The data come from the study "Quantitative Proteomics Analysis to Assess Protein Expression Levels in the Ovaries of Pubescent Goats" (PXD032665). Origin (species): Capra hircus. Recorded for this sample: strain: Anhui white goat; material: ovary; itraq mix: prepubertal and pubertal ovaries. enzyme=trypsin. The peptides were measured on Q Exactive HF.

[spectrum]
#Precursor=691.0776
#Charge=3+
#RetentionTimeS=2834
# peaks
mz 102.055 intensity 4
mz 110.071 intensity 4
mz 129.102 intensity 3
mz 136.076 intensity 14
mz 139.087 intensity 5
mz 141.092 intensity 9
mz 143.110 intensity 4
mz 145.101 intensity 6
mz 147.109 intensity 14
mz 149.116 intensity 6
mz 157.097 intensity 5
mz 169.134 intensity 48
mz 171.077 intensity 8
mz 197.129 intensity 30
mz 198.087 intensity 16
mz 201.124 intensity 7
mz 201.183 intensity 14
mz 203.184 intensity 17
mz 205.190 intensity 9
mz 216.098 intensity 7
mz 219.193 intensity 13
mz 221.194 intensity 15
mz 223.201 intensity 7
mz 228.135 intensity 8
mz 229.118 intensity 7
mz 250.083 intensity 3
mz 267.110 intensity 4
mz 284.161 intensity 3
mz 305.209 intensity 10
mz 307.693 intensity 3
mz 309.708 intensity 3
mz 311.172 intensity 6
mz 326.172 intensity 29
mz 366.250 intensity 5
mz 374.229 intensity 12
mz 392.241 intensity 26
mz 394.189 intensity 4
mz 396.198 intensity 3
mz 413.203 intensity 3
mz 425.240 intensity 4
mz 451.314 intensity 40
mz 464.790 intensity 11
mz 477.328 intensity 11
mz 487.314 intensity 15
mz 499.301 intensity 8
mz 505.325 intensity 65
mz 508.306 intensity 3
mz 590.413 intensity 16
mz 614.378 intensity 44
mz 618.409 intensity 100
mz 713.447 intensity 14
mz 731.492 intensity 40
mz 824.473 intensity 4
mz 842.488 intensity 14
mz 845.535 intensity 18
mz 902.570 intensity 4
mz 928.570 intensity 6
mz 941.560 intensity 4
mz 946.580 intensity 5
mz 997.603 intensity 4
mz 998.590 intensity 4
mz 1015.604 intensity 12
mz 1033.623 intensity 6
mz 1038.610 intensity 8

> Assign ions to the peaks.
451.314  y1 +K[iTRAQ8plex]
614.378  y2 +Y
307.693  y2 2+
713.447  y3 +V
842.488  y4 +E
941.560  y5 +V
1038.610  y6 +P
392.241  b1 +[iTRAQ8plex]-S
505.325  b2 +L
618.409  b3 +I
731.492  b4 +I
845.535  b5 +N
946.580  b6 +T
1033.623  b7 +S
824.473  y4-H2O
487.314  b2-H2O
928.570  b6-H2O
1015.604  b7-H2O
477.328  a2
590.413  a3
169.134  internal PV-CO
197.129  internal PV
198.087  internal NT-H2O
201.124  internal VE-CO
216.098  internal NT
228.135  internal IN
229.118  internal VE
284.161  internal SPV
326.172  internal PVE
413.203  internal SPVE
102.055  immonium E
136.076  immonium Y
305.209  whole tag

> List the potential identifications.
[iTRAQ8plex]-SLIINTSPVEVYK[iTRAQ8plex]
Match confidence: confident
Runners-up: none found

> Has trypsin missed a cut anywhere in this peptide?
No site was missed.

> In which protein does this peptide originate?
IQ motif containing GTPase activating protein 2 (IQGAP2, A0A452FGP1), residues 1001 to 1013; the same sequence is also encoded elsewhere (other genes: 5).

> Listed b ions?
b1, b2, b3, b4, b5, b6 and b7.

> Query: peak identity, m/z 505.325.
m/z 505.325 is b2: the first 2 residues (SL), charge 1+.